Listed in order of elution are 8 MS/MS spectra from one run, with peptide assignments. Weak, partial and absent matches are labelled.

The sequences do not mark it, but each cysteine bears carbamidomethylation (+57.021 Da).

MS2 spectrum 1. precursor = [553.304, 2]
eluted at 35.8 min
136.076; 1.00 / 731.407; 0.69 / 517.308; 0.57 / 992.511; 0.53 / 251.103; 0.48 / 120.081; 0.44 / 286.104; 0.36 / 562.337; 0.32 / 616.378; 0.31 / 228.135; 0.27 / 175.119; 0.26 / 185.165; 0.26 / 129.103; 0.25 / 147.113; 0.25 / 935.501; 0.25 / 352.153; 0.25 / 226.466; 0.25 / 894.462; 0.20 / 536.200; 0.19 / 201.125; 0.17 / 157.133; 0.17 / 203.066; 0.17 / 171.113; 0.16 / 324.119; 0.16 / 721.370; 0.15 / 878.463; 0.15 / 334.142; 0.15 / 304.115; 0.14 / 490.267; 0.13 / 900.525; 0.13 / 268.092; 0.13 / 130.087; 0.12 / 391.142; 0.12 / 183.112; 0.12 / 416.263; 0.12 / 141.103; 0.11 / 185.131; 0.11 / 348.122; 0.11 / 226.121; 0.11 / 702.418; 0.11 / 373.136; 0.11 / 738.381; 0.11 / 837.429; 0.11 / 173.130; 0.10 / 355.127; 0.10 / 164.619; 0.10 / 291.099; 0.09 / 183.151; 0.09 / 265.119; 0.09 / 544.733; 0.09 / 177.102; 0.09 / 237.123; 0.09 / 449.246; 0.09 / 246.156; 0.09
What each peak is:
| m/z | ion |
|---|---|
| 120.08 | F immonium |
| 171.11 | b2 |
| 175.12 | y1 |
| 228.14 | b3 |
| 246.16 | y2 |
| 416.26 | y4 |
| 517.31 | y5 |
| 616.38 | y6 |
| 731.41 | y7 |
| 878.46 | y8 |
| 935.50 | y9 |
| 992.51 | y10 |
Best match: LGGFDVTAVAR
Chance of being right: 99%

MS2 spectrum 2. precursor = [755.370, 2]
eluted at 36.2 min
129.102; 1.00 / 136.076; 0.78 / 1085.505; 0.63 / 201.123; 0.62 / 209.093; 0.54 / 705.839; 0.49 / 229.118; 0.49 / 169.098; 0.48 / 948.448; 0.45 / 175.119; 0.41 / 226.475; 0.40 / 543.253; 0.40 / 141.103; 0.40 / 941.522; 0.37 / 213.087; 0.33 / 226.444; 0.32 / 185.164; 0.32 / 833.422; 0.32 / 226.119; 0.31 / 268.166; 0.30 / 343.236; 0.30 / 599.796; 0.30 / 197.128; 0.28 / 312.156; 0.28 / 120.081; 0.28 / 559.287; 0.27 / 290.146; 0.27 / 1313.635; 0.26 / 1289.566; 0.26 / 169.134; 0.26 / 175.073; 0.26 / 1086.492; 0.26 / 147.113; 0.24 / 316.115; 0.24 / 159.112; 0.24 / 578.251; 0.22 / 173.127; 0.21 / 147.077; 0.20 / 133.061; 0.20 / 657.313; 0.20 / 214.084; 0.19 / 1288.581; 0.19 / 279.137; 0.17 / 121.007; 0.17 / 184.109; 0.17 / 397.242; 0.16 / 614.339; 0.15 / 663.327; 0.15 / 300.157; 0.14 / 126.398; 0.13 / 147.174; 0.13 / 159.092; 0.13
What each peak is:
| m/z | ion |
|---|---|
| 169.13 | a2 |
| 175.12 | y1 |
| 197.13 | b2 |
| 290.15 | y2 |
| 312.16 | b3 |
| 543.25 | y9++ |
| 599.80 | y10++ |
| 657.31 | y11++ |
| 705.84 | y12++ |
| 833.42 | y7 |
| 948.45 | y8 |
| 1085.51 | y9 |
Best match: VPDIHDVALMEDR
Chance of being right: 99%

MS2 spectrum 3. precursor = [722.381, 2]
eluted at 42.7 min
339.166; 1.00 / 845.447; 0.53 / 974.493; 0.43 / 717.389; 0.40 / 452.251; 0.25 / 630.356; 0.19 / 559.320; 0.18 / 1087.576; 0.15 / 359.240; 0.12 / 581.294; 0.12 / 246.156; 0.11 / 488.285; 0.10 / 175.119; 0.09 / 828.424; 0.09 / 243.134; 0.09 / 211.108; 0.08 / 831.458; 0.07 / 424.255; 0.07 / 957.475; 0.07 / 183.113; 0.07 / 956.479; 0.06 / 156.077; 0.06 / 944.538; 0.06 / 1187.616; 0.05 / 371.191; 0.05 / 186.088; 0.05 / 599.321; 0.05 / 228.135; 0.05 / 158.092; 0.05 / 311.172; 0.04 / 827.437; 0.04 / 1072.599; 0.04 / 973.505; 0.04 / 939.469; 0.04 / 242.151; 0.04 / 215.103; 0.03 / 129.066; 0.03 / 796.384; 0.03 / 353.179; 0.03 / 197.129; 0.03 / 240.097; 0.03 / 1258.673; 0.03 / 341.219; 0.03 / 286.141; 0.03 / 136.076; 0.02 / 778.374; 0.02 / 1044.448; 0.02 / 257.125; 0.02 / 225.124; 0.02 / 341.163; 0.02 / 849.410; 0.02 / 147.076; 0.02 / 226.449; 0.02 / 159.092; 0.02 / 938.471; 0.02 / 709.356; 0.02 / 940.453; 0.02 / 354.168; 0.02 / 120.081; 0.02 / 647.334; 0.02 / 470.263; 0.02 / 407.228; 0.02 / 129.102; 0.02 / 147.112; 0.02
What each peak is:
| m/z | ion |
|---|---|
| 158.09 | a2 |
| 175.12 | y1 |
| 186.09 | b2 |
| 240.10 | b3-NH3 |
| 257.13 | b3 |
| 407.23 | y7-H2O++ |
| 647.33 | y5 |
| 709.36 | b8-NH3 |
| 831.46 | y7 |
| 944.54 | y8 |
| 1072.60 | y10 |
| 1187.62 | y11 |
| 1258.67 | y12 |
Best match: NAADGALLATLEER
Chance of being right: 90%

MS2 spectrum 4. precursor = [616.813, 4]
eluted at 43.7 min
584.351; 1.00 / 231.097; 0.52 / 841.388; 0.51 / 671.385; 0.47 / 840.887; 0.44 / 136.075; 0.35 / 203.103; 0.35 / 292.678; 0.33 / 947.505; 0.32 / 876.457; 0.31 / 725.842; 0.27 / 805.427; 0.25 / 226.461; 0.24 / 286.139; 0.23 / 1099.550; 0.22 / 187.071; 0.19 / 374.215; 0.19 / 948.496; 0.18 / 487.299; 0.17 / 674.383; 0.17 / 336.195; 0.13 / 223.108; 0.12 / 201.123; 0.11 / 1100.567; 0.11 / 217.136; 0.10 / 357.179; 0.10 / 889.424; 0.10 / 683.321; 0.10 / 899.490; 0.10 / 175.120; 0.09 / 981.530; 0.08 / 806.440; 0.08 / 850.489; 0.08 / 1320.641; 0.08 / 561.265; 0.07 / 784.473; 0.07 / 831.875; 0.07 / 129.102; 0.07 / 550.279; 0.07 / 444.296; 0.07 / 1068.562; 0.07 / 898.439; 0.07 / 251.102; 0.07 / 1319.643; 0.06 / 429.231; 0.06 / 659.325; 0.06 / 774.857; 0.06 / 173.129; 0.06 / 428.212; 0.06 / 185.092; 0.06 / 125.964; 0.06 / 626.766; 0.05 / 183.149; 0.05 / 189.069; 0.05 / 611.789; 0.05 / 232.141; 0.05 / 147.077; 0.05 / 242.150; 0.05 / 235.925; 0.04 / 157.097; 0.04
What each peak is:
| m/z | ion |
|---|---|
| 136.08 | Y immonium |
| 157.10 | internal SP-CO |
| 173.13 | internal LS-CO |
| 175.12 | y1 |
| 185.09 | internal SP |
| 189.07 | internal MG |
| 201.12 | internal LS |
| 203.10 | a2 |
| 231.10 | b2 |
| 242.15 | internal LQ |
| 292.68 | y5++ |
| 336.20 | y6++ |
| 374.22 | y3 |
| 429.23 | internal LSLD |
| 487.30 | y4 |
| 584.35 | y5 |
| 626.77 | b11++ |
| 671.39 | y6 |
| 683.32 | b12++ |
| 784.47 | y7 |
| 831.88 | b15-H2O++ |
| 840.89 | b15++ |
| 841.39 | b15++ 13C |
| 899.49 | y8 |
Best match: TEMGYPLHGHELSLDISPLQAR
Chance of being right: 90%

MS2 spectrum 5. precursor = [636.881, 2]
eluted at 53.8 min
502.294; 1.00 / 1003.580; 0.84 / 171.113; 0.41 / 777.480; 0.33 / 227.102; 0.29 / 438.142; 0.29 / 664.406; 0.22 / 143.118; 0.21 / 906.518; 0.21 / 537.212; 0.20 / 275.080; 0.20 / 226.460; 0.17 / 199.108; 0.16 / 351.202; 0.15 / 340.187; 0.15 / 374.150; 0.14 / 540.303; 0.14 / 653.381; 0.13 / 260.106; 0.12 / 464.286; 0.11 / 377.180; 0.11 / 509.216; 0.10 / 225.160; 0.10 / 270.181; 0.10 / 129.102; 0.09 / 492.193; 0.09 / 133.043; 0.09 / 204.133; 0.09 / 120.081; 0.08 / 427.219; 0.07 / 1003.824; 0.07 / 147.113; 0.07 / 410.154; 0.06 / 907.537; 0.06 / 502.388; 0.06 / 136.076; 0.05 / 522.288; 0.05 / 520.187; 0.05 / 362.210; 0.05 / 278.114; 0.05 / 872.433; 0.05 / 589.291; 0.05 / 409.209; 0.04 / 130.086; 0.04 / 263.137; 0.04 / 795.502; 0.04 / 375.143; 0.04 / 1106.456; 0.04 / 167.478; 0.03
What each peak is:
| m/z | ion |
|---|---|
| 120.08 | F immonium |
| 129.10 | y1-H2O |
| 130.09 | y1-NH3 |
| 143.12 | a2 |
| 147.11 | y1 |
| 171.11 | b2 |
| 199.11 | internal PE-CO |
| 204.13 | y2 |
| 227.10 | internal PE |
| 270.18 | b3 |
| 340.19 | internal PEI |
| 351.20 | y3 |
| 427.22 | internal PEIS |
| 464.29 | y4 |
| 502.29 | y9++ |
| 540.30 | internal PEISL |
| 653.38 | internal PEISLI |
| 664.41 | y6 |
| 777.48 | y7 |
| 1003.58 | y9 |
Best match: GLVPEISLIFGK
Chance of being right: 99%

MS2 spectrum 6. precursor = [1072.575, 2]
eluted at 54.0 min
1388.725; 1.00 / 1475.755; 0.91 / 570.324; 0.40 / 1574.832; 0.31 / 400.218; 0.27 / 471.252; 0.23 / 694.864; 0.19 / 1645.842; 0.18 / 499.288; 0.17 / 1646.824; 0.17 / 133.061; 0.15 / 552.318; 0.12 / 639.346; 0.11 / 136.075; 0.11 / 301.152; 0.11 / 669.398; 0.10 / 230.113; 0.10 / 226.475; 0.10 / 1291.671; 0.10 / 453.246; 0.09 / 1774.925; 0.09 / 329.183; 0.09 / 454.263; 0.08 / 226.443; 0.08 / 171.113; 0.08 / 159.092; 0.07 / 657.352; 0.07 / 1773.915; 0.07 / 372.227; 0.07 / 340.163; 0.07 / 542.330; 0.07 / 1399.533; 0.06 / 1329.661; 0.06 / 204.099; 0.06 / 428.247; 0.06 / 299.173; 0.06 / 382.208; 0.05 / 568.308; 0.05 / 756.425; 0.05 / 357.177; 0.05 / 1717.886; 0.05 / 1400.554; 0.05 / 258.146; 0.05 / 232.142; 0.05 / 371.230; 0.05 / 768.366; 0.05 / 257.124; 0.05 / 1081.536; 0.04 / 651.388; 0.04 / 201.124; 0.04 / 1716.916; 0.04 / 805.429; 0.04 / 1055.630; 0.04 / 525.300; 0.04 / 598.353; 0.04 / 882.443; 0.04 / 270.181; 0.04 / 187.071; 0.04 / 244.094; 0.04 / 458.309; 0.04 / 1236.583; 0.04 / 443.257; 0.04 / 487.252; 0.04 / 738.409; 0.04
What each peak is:
| m/z | ion |
|---|---|
| 171.11 | b2 |
| 201.12 | internal VT |
| 230.11 | internal TGA |
| 232.14 | y2 |
| 258.15 | internal VTG |
| 270.18 | b3 |
| 299.17 | internal GAAV |
| 301.15 | internal TGAA |
| 329.18 | internal AVTG |
| 371.23 | b4 |
| 428.25 | b5 |
| 458.31 | y4 |
| 487.25 | internal PLFE |
| 499.29 | b6 |
| 542.33 | a7 |
| 552.32 | b7-H2O |
| 570.32 | b7 |
| 651.39 | b8-H2O |
| 669.40 | b8 |
| 694.86 | y12++ |
| 738.41 | b9-H2O |
| 756.43 | b9 |
| 805.43 | y7 |
| 1081.54 | y9 |
| 1291.67 | y11 |
| 1388.73 | y12 |
| 1475.76 | y13 |
| 1574.83 | y14 |
| 1716.92 | y16 |
| 1773.92 | y17 |
| 1774.93 | y17 13C |
Best match: VAVTGAAVSPPLFESMELLGR
Chance of being right: 99%

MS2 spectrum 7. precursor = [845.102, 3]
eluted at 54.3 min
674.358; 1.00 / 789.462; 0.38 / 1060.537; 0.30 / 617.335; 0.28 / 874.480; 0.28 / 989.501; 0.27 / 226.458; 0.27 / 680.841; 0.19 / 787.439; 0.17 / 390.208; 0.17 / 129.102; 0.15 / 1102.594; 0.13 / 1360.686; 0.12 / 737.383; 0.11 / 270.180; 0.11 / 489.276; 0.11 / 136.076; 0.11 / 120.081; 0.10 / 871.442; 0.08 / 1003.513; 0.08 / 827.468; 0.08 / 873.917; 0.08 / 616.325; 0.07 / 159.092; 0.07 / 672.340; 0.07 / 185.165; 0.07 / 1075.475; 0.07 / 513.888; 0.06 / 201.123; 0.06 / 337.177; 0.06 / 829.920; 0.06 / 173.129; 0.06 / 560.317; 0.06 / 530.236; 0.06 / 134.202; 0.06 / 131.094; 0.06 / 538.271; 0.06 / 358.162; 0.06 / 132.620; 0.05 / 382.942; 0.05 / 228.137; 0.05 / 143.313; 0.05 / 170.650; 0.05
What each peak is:
| m/z | ion |
|---|---|
| 120.08 | F immonium |
| 129.10 | a2 |
| 173.13 | internal SL-CO |
| 201.12 | internal SL |
| 358.16 | internal VEE |
| 390.21 | y4 |
| 489.28 | y5 |
| 560.32 | y6 |
| 616.33 | b12++ |
| 617.34 | y7 |
| 672.34 | b13-NH3++ |
| 674.36 | y8 |
| 680.84 | b13++ |
| 737.38 | b14++ |
| 787.44 | y9 |
| 873.92 | b17++ |
| 874.48 | y10 |
| 989.50 | y11 |
| 1003.51 | b10 |
| 1060.54 | y12 |
| 1102.59 | b11 |
| 1360.69 | b13 |
Best match: GVGSAENFKIVEELADSLGGAVGASR
Chance of being right: 99%

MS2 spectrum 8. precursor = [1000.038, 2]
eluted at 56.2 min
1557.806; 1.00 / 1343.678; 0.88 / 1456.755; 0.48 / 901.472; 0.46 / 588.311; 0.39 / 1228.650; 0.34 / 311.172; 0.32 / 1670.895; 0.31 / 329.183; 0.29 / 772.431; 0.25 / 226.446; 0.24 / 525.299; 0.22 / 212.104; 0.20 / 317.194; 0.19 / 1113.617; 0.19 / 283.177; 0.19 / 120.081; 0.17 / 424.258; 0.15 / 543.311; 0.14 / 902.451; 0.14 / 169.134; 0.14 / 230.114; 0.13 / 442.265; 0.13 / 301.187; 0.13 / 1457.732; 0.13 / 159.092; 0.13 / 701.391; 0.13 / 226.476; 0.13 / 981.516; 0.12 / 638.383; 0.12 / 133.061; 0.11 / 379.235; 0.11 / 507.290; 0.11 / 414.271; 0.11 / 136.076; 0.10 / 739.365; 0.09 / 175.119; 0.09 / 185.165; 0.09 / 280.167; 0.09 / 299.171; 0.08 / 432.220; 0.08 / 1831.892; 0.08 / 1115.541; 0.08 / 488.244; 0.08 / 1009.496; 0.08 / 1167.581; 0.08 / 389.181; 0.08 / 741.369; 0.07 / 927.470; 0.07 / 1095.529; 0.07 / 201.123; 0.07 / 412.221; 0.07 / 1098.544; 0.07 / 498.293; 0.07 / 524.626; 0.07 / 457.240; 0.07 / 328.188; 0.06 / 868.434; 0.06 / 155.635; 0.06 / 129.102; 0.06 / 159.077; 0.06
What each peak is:
| m/z | ion |
|---|---|
| 159.08 | internal GT |
| 175.12 | y1 |
| 201.12 | internal TV |
| 212.10 | b3-H2O |
| 230.11 | b3 |
| 301.19 | a4 |
| 311.17 | b4-H2O |
| 317.19 | y3 |
| 328.19 | internal DLV |
| 329.18 | b4 |
| 414.27 | a5 |
| 424.26 | b5-H2O |
| 432.22 | y4 |
| 442.27 | b5 |
| 525.30 | b6-H2O |
| 543.31 | b6 |
| 588.31 | y6 |
| 638.38 | b7-H2O |
| 701.39 | y7 |
| 772.43 | y8 |
| 868.43 | b9-H2O |
| 901.47 | y9 |
| 981.52 | b10-H2O |
| 1113.62 | y11 |
| 1228.65 | y12 |
| 1343.68 | y13 |
| 1456.76 | y14 |
| 1557.81 | y15 |
| 1670.90 | y16 |
Best match: AGTVITLDDLVEAIGVDAAR
Chance of being right: 75%
Alternatives: AGTVLTLDDLVEAIGVDAAR (prob. 20%)

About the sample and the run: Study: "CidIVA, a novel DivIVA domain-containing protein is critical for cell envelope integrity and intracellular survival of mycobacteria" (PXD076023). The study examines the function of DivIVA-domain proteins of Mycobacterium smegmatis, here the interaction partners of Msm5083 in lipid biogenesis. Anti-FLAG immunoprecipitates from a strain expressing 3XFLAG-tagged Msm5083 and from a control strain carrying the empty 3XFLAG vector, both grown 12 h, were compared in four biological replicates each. Experimental condition: organism: Mycobacterium smegmatis; material: cell lysate immunoprecipitate; treatment: anti-FLAG pull-down; time: 12 h growth. The peptides come from proteins digested with trypsin. The instrument was orbitrap, and the fragmentation method was HCD.